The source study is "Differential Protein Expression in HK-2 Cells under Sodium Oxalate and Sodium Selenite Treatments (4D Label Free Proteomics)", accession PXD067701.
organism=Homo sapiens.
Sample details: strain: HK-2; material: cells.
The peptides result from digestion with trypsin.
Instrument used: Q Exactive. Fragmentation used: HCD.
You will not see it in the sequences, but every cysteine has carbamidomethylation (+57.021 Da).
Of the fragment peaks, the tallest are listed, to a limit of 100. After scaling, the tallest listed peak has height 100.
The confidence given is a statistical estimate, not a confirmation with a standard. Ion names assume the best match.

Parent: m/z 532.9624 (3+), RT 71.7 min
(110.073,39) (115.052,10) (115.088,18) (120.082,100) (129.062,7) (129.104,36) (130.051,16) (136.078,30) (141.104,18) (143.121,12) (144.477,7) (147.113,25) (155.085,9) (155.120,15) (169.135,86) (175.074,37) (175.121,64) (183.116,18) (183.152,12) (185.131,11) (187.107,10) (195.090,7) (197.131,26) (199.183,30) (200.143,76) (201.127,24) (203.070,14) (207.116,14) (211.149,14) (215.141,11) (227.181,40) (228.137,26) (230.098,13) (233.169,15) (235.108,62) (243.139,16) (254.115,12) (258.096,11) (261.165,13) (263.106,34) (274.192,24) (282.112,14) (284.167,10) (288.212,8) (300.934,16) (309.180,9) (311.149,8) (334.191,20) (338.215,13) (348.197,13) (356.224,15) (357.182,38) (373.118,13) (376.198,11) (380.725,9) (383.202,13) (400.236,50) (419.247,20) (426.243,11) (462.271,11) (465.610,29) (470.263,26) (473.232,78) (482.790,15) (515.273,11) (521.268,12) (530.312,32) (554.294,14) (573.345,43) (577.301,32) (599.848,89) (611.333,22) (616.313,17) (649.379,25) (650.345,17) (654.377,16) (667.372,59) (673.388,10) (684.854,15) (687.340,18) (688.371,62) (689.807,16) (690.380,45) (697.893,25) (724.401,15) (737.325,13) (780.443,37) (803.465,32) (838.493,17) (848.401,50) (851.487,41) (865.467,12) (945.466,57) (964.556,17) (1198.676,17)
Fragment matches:
175.121,y1 +R
530.312,y4 +NQI
667.372,y5 +H
334.191,y5 2+
780.443,y6 +L
851.487,y7 +A
426.243,y7 2+
964.556,y8 +L
482.790,y8 2+
1198.676,y10 +SF
599.848,y10 2+
649.379,y11 2+ +V
697.893,y12 2+ +P
203.070,b2 +DS
650.345,y5-NH3
282.112,b3-H2O
175.074,a2
348.197,internal SFL
110.073,imm. H
120.082,imm. F
Sequences that fit:
1. DSPVSFLALHNQIR - 99%
Modifications: none | Chemical formula: C71H113N21O21 | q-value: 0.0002 | Protein's organism: Homo sapiens | Neutral mass: 1595.865 Da | Cleavage: one end was not made by the enzyme | Order not fixed by the main ion series: D1-S2, S5-F6, N11-I13